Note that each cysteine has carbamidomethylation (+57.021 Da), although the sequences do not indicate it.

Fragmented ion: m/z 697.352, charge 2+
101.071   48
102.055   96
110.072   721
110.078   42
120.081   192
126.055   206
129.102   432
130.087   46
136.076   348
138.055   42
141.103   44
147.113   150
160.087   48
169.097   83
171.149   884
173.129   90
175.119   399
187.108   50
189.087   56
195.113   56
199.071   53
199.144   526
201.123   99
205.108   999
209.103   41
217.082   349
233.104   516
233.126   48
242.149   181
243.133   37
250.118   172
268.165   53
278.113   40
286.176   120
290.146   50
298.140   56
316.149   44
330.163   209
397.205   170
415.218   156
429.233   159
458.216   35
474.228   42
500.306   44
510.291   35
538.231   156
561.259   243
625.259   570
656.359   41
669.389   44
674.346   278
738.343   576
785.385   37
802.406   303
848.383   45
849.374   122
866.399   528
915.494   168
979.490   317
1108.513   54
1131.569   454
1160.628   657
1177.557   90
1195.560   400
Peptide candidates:
- VVSELQLSTM[Oxidation]DR: 99%
Modifications: oxidation on M10 | Calculated mass: 1392.6919 Da | Intensity explained: 55% | Protein match: AAEL014430-PA (AaeL_AAEL014430, Q16GC2) | Protein positions: 206-217 | Organism: Aedes aegypti | Precursor neutral mass: 1392.689 Da | Residues the ladder does not order: T9-M10
Peak labels: 175.119 -> y1; 290.146 -> y2; 538.231 -> y4; 625.259 -> y5; 738.343 -> y6; 866.399 -> y7; 979.490 -> y8; 1195.560 -> y10; 199.144 -> b2; 286.176 -> b3; 415.218 -> b4; 656.359 -> b6; 474.228 -> y4-64; 561.259 -> y5-64; 674.346 -> y6-64; 802.406 -> y7-64; 848.383 -> y7-18; 849.374 -> y7-17; 915.494 -> y8-64; 1131.569 -> y10-64; 1177.557 -> y10-18; 268.165 -> b3-18; 397.205 -> b4-18; 510.291 -> b5-18; 171.149 -> a2; 298.140 -> internal VSE-18; 316.149 -> internal VSE; 330.163 -> internal SEL; 429.233 -> internal VSEL; 101.071 -> Q immonium; 102.055 -> E immonium

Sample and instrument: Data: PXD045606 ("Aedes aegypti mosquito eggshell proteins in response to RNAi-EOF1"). Material from Aedes aegypti aegypti was analysed. Sample details: material: eggshell from mature ovarian follicles; extract: 6 M guanidine hydrochloride extraction, gel band; time: 4 days after blood meal. The digestion used trypsin. Run on Q Exactive Plus.